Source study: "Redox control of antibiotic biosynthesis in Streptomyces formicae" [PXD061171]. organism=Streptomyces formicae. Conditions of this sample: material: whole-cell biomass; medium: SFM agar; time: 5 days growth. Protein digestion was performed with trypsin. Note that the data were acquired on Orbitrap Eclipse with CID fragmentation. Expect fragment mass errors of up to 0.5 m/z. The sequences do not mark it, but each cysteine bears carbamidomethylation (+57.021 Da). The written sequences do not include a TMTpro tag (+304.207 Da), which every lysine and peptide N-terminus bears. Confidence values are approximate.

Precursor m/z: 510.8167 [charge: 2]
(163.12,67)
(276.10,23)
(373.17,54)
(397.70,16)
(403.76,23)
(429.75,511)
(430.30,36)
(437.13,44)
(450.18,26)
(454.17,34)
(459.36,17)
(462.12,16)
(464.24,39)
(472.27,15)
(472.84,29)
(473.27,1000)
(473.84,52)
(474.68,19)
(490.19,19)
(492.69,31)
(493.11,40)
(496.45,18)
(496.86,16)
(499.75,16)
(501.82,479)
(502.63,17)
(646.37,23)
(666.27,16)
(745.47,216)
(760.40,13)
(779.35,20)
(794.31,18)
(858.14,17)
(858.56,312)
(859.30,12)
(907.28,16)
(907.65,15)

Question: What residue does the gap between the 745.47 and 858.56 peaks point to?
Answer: A difference of 113.09 is observed; it matches leucine or isoleucine (L/I), residue mass 113.08.

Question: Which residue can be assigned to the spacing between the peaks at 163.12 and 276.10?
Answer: Between the peaks lies a gap of 112.98, matching leucine or isoleucine (L/I), for which the residue mass is 113.08.

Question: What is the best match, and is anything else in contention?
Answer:
- LLDVLSG (confidence 95%)

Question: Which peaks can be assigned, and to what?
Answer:
y2	163.12
y3	276.10
b3	646.37
b4	745.47
b5	858.56
prec-H2O(2+)	501.82

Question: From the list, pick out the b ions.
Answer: b3, b4 and b5.

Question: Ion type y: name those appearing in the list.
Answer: y2 and y3.

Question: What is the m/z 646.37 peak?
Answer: The peak at m/z 646.37 is b3: the first 3 residues (LLD), charge 1+.

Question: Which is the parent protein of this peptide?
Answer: Cysteine desulfurase (KY5_1785c, A0A291Q5P6), residues 342 to 348.